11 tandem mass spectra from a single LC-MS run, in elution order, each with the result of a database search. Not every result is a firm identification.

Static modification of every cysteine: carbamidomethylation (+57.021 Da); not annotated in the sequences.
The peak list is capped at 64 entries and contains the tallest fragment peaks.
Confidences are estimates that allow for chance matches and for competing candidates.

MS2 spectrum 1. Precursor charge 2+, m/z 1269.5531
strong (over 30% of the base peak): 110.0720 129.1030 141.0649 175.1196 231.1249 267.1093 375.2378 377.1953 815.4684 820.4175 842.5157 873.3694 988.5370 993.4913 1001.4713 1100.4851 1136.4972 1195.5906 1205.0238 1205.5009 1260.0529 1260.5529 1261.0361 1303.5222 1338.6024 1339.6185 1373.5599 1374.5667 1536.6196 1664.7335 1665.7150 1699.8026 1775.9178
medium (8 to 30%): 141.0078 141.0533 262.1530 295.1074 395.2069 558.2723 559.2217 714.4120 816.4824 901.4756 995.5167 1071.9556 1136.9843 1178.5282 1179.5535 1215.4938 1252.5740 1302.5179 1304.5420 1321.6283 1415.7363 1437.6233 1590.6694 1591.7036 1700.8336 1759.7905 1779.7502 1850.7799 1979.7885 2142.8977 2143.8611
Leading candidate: KHEYEADKYASDCGYSEELSR as its M+1 isotope (0.99)
Fragment assignments:
y1+: 175.1196
y2+: 262.1530
y3+: 375.2378
y9+: 1100.4851
y10+: 1215.4938
y11+: 1302.5179
y12+: 1373.5599
y13+: 1536.6196
y14+: 1664.7335
y15+: 1779.7502
y16+: 1850.7799
y18+: 2142.8977
y18++: 1071.9556
y20++: 1205.0238
b3+: 395.2069
b4+: 558.2723
b7+: 873.3694
b8+: 1001.4713
b12+: 1437.6233
b3-H2O+: 377.1953
p-H2O++: 1260.0529
p-NH3++: 1260.5529
immonium H: 110.0720
y11+ 13C: 1303.5222
y12+ 13C: 1374.5667

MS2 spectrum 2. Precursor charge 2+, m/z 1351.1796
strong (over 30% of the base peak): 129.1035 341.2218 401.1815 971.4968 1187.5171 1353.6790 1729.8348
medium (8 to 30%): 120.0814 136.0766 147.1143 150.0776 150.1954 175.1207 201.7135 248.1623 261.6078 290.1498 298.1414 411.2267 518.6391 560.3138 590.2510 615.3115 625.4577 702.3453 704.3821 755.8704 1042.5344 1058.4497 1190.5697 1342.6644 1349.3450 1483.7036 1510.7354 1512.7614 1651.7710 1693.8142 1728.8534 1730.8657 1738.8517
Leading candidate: REDPETTTQEPIIFAPATYQYTK as its M+2 isotope (0.90)
Fragment assignments:
y1+: 147.1143
y2+: 248.1623
y3+: 411.2267
y5+: 702.3453
y8+: 971.4968
y9+: 1042.5344
b3+: 401.1815
b10+: 1187.5171
b13+: 1510.7354
b13++: 755.8704
b15+: 1728.8534
y1-H2O+: 129.1035
immonium F: 120.0814
immonium Y: 136.0766

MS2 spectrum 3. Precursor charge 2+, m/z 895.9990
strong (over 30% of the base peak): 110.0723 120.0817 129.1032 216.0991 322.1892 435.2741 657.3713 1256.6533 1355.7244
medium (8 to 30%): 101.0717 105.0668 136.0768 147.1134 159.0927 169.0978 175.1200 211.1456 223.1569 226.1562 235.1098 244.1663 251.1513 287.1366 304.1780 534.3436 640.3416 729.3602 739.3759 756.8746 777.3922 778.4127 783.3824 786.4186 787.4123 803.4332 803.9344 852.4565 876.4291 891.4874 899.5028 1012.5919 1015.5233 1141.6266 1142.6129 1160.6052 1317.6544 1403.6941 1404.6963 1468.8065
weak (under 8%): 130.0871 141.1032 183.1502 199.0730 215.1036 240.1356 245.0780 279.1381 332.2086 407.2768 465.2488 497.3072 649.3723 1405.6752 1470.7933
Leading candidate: AIHLVDELIEPGTQVR as its M+1 isotope (0.99)
Fragment assignments:
y1+: 175.1200
y6+: 657.3713
y7+: 786.4186
y8+: 899.5028
y9+: 1012.5919
y10+: 1141.6266
y11+: 1256.6533
y12+: 1355.7244
y13+: 1468.8065
y14++: 803.4332
b3+: 322.1892
b4+: 435.2741
b5+: 534.3436
b6+: 649.3723
b7+: 778.4127
y6-NH3+: 640.3416
b3-H2O+: 304.1780
a4+: 407.2768
int VD: 215.1036
int IH-CO: 223.1569
int DE: 245.0780
int IH: 251.1513
int GTQ: 287.1366
int HLVD: 465.2488
immonium Q: 101.0717
immonium H: 110.0723
y14++ 13C: 803.9344

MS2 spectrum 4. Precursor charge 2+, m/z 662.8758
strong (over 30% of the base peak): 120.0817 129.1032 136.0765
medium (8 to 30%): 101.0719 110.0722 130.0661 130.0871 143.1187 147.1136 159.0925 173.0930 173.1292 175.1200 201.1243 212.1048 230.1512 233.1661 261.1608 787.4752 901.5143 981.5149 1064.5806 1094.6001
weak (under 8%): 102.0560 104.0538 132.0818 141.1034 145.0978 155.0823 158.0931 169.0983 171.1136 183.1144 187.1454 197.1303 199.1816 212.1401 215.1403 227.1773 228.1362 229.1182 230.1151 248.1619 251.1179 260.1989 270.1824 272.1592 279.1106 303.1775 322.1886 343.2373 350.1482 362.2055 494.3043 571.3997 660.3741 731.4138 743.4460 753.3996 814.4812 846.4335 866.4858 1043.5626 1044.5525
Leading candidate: TKLDLMQSFLK as its M+1 isotope (0.99)
Fragment assignments:
y1+: 147.1136
y2+: 260.1989
y4+: 494.3043
y6+: 753.3996
y7+: 866.4858
y8+: 981.5149
y9+: 1094.6001
b2+: 230.1512
b3+: 343.2373
y1-H2O+: 129.1032
y1-NH3+: 130.0871
b2-H2O+: 212.1401
immonium Q: 101.0719
immonium M: 104.0538
immonium F: 120.0817

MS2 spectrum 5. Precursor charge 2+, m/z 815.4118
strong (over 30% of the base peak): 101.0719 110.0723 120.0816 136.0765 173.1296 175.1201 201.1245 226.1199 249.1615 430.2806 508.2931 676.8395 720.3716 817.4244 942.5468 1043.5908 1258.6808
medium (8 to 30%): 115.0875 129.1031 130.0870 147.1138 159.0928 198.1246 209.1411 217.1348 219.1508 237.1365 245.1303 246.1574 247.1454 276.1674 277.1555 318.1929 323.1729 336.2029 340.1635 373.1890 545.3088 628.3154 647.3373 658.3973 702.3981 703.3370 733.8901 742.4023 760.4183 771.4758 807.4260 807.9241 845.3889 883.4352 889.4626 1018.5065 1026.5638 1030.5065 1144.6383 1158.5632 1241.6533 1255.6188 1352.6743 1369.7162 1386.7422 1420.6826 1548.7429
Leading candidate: YIPPQFYPDGYLR as its M+1 isotope (0.99)
Fragment assignments:
y1+: 175.1201
y4+: 508.2931
y6+: 720.3716
y7+: 883.4352
y8+: 1030.5065
y9+: 1158.5632
y10+: 1255.6188
y10++: 628.3154
y11+: 1352.6743
y11++: 676.8395
b2+: 277.1555
a2+: 249.1615
int PPQ: 323.1729
int PQF: 373.1890
immonium Q: 101.0719
immonium F: 120.0816
immonium Y: 136.0765

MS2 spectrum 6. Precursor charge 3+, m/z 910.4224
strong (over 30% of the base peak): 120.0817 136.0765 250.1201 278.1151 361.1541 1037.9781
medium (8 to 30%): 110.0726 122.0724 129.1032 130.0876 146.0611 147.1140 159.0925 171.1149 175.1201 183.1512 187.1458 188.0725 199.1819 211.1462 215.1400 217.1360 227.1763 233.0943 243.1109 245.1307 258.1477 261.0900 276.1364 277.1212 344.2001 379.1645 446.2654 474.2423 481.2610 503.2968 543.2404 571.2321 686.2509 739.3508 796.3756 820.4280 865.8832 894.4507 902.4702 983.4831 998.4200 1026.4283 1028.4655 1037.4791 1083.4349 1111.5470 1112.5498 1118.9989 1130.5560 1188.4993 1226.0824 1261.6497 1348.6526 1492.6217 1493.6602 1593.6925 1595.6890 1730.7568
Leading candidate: NYTLYPFVHTCSDFYSTESQLR as its M+1 isotope (0.99)
Fragment assignments:
y1+: 175.1201
y4+: 503.2968
y7+: 820.4280
y8+: 983.4831
y9+: 1130.5560
y13+: 1593.6925
y14+: 1730.7568
y14++: 865.8832
y17++: 1037.4791
y18++: 1118.9989
y20++: 1226.0824
b2+: 278.1151
b3+: 379.1645
y9-H2O+: 1112.5498
y17-H2O++: 1028.4655
b2-NH3+: 261.0900
b3-H2O+: 361.1541
b4-H2O+: 474.2423
a2+: 250.1201
int TL-CO: 187.1458
int TL: 215.1400
int PF-CO: 217.1360
int PF: 245.1307
int PFV: 344.2001
int PFVH: 481.2610
immonium H: 110.0726
immonium F: 120.0817
immonium Y: 136.0765
y17++ 13C: 1037.9781

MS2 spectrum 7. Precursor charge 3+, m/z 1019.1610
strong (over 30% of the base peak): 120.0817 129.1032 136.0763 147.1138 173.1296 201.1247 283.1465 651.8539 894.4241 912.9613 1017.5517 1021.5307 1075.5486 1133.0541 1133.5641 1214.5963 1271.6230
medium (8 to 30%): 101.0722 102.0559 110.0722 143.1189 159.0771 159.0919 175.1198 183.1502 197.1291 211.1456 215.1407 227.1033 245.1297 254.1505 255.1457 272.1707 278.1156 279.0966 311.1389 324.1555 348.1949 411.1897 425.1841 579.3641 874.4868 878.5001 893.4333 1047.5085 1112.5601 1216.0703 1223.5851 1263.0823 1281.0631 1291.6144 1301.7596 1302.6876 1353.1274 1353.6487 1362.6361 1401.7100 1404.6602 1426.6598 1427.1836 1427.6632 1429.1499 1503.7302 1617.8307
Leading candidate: TVFYNYDLPDYMIDSQGRPITQYPR as its M+3 isotope (0.85); or other (0.15)
Fragment assignments:
y1+: 175.1198
y2+: 272.1707
y7+: 874.4868
y11+: 1302.6876
y11++: 651.8539
y15++: 912.9613
y18++: 1075.5486
y19++: 1133.0541
y20++: 1214.5963
y21++: 1271.6230
y22++: 1353.1274
y23++: 1426.6598
b2+: 201.1247
b3+: 348.1949
y2-NH3+: 255.1457
y5-NH3++: 324.1555
y21-NH3++: 1263.0823
a2+: 173.1296
int LP-CO: 183.1502
int IT-H2O: 197.1291
int LP: 211.1456
int IT: 215.1407
int YN: 278.1156
int YD: 279.0966
int FY-CO: 283.1465
int FY: 311.1389
int FYN: 425.1841
immonium Q: 101.0722
immonium F: 120.0817
immonium Y: 136.0763
y19++ 13C: 1133.5641

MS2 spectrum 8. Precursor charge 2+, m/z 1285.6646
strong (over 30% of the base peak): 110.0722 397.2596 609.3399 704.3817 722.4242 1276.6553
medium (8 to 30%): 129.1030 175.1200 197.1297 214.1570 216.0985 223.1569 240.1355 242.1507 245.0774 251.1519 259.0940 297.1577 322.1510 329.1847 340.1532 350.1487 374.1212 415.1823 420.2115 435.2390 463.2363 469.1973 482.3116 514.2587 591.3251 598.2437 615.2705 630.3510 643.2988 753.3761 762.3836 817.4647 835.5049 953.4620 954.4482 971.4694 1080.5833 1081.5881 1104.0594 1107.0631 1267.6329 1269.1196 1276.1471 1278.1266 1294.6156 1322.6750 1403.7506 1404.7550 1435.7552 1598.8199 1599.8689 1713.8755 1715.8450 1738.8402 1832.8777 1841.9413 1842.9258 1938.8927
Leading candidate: QLDEELKDYLNQNMILPDHLK as its M+1 isotope (0.99)
Fragment assignments:
y3+: 397.2596
y5+: 609.3399
y6+: 722.4242
y7+: 835.5049
y9+: 1080.5833
y11+: 1322.6750
y12+: 1435.7552
y13+: 1598.8199
y14+: 1713.8755
y15+: 1841.9413
y18++: 1107.0631
b2+: 242.1507
b5+: 615.2705
b8+: 971.4694
y1-H2O+: 129.1030
y5-H2O+: 591.3251
b3-NH3+: 340.1532
b4-NH3+: 469.1973
b5-NH3+: 598.2437
b8-H2O+: 953.4620
b8-NH3+: 954.4482
a2+: 214.1570
a3+: 329.1847
p-H2O++: 1276.1471
p-NH3++: 1276.6553
int HL-CO: 223.1569
int DE: 245.0774
int HL: 251.1519
int EE: 259.0940
int PDH: 350.1487
int DEE: 374.1212
immonium H: 110.0722
y9+ 13C: 1081.5881

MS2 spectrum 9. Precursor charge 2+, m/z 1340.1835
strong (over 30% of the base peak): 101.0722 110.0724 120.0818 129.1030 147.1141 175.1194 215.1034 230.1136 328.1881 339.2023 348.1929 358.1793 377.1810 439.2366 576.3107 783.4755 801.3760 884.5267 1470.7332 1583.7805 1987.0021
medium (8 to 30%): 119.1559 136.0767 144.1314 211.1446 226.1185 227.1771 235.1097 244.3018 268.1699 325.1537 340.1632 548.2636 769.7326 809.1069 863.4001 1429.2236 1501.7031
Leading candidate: DVLFTQNFEIDDENLTPNQVVVK as its M+2 isotope (0.90)
Fragment assignments:
y1+: 147.1141
y7+: 783.4755
y8+: 884.5267
y13+: 1470.7332
b2+: 215.1034
b3+: 328.1881
b5+: 576.3107
y1-H2O+: 129.1030
b7-NH3+: 801.3760
int PNQ: 340.1632
int FTQ: 377.1810
immonium Q: 101.0722
immonium F: 120.0818

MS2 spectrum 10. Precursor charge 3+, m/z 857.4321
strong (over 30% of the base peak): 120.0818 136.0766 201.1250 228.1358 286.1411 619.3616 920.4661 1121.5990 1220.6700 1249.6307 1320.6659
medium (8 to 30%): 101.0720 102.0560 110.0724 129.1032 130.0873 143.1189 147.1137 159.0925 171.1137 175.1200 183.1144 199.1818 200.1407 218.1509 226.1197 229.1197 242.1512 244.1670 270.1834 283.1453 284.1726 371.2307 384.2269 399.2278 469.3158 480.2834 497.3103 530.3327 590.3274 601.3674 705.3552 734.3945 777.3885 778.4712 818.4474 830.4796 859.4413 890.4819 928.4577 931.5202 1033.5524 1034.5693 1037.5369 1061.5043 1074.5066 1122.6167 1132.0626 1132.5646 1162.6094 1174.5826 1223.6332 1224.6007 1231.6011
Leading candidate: KAYWEVLFEGIGLGDEYAELHK as its M+3 isotope (0.90)
Fragment assignments:
y1+: 147.1137
y2+: 284.1726
y9+: 1061.5043
y10+: 1174.5826
y11+: 1231.6011
b2+: 200.1407
b6+: 777.3885
b7+: 890.4819
b8+: 1037.5369
b10+: 1223.6332
y1-H2O+: 129.1032
y1-NH3+: 130.0873
b2-NH3+: 183.1144
int GIG: 228.1358
int LGD: 286.1411
immonium E: 102.0560
immonium H: 110.0724
immonium F: 120.0818
immonium Y: 136.0766
immonium W: 159.0925

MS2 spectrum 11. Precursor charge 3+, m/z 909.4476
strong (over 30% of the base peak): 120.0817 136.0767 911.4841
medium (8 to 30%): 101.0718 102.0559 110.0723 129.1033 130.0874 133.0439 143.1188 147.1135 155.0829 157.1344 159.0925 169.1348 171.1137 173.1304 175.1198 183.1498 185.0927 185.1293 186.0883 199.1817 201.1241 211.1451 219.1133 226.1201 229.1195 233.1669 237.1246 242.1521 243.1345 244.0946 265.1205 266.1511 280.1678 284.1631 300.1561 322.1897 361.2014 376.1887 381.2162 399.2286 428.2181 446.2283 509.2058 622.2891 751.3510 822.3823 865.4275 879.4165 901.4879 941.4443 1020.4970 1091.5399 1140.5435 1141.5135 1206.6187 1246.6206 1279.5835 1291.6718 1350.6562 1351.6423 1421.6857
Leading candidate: TYANETTPVPSITPLFN(+0.98)GANWFER (0.70); or other (0.30)
Fragment assignments:
y1+: 175.1198
y3++: 226.1201
y5+: 751.3510
y7+: 879.4165
y9+: 1141.5135
y11+: 1351.6423
b2+: 265.1205
a2+: 237.1246
int N(+0.98)GA: 244.0946
int VPS-H2O: 266.1511
int VPS: 284.1631
int TTP: 300.1561
int LFN(+0.98): 376.1887
int PVPS: 381.2162
int TTPV: 399.2286
immonium E: 102.0559
immonium F: 120.0817
immonium Y: 136.0767
immonium W: 159.0925

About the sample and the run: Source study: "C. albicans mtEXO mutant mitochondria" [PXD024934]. Organism of origin: Candida albicans. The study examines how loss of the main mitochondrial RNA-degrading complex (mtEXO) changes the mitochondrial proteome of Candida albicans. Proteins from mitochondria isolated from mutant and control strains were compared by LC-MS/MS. The sample: material: isolated mitochondria; extract: FASP trypsin digest. The proteins underwent trypsin digestion. Acquisition details: instrument LTQ Orbitrap Elite, fragmentation HCD.